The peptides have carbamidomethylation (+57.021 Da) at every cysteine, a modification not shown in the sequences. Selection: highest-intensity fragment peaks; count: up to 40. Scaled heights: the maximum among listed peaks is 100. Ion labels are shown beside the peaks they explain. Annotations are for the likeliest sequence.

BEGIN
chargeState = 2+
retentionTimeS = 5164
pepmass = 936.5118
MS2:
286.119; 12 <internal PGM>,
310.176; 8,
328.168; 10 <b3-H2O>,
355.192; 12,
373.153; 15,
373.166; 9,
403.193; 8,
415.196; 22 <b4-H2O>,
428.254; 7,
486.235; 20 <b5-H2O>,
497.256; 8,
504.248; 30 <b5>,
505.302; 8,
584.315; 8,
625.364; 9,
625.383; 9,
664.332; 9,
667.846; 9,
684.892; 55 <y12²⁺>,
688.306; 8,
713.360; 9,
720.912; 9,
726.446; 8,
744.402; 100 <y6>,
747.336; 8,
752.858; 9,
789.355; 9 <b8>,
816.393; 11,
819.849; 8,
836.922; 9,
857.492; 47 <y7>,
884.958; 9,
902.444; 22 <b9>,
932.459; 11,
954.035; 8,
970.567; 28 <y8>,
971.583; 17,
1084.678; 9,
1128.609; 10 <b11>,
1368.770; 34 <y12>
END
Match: ITMSAPGMILLPVIMER
Confidence: 0.90
Alternatives: none
PTMs: none; Formula: C83H146N20O22S3; Calculated mass: 1871.0083 Da; Precursor error: +0.4 ppm; Share of listed intensity explained: 62%; Bonds covered: 5 of 16; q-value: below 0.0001; From protein: Sideroflexin-2 (SFXN2, Q96NB2); Residues: 233-249; Measured neutral mass: 1871.009 Da

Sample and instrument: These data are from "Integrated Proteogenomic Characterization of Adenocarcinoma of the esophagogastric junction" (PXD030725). Organism: Homo sapiens. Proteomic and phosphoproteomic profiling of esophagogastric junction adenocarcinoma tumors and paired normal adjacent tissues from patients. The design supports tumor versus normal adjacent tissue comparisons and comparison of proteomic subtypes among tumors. Experimental condition: material: esophagogastric junction tissue. The proteins underwent trypsin digestion. Mass spectrometer: autoflex.